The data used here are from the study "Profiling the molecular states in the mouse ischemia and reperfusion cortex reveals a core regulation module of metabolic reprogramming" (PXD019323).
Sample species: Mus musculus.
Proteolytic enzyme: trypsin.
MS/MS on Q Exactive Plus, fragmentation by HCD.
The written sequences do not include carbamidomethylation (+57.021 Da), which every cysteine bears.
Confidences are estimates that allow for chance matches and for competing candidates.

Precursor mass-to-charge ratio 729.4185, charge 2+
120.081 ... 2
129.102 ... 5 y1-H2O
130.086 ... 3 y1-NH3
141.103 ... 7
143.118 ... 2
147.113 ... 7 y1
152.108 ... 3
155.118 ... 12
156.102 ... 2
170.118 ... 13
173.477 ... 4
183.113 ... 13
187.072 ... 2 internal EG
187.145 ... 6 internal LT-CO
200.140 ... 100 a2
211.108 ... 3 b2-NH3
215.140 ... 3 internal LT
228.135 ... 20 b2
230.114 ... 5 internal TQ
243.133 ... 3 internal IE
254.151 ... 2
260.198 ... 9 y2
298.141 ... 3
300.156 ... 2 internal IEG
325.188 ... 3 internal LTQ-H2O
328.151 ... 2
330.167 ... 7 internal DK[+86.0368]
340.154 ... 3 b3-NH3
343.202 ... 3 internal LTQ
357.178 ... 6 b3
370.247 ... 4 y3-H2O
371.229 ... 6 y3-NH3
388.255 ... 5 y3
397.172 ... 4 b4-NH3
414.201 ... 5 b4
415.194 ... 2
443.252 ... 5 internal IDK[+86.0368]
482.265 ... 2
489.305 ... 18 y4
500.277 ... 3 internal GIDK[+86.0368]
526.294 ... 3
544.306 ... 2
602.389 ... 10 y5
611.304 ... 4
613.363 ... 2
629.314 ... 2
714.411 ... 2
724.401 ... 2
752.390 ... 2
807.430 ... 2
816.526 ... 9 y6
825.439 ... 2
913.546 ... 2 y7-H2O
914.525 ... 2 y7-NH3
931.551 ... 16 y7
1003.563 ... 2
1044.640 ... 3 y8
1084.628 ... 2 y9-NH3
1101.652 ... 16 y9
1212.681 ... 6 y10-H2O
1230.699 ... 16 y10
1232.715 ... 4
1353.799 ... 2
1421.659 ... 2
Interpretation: NIEGIDK[+86.0368]LTQLK
Est. probability: 90%
PTMs: hydroxyisobutyrylation on K7; Monoisotopic mass: 1456.8137 Da; Matched intensity: 76%; Backbone bonds with an ion: 10 of 11; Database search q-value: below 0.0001; Protein: Protein phosphatase 1 regulatory subunit 7 (Ppp1r7, Q3UM45); Position in protein: 157-168; Taxon: Mus musculus; Observed mass: 1456.822 Da; Stretches of unproven order: N1-I2